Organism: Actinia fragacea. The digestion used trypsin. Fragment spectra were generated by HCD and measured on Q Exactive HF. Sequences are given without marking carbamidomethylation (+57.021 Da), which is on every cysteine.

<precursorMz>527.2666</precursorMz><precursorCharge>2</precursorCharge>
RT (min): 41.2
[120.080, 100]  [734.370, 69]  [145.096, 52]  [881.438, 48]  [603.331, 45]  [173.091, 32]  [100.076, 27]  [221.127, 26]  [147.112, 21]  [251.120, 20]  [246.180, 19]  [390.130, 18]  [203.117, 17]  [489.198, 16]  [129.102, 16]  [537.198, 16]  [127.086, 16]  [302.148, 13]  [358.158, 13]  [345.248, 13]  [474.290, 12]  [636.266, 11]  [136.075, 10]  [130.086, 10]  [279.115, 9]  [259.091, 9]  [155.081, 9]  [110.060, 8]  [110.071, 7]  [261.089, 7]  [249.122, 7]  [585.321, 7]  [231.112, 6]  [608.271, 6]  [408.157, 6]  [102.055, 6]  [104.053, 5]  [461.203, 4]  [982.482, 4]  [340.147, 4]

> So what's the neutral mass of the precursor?
1052.519 Da, i.e. (m/z − 1.00728) × 2.

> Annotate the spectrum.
{"y1": 147.112, "y2": 246.180, "y3": 345.248, "y4": 474.290, "y5": 603.331, "y6": 734.370, "y7": 881.438, "y8": 982.482, "b2": 173.091, "y1-H2O": 129.102, "y1-NH3": 130.086, "y5-H2O": 585.321, "b2-H2O": 155.081, "b3-H2O": 302.148, "a2": 145.096, "TF-CO internal": 221.127, "TF-H2O internal": 231.112, "TF internal": 249.122, "FM-CO internal": 251.120, "EE internal": 259.091, "ME internal": 261.089, "FM internal": 279.115, "EEV-H2O internal": 340.147, "EEV internal": 358.158, "MEE internal": 390.130, "FME internal": 408.157, "MEEV internal": 489.198, "FMEE internal": 537.198, "E immonium": 102.055, "M immonium": 104.053, "F immonium": 120.080}

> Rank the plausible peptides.
ATFMEEVVK - 99%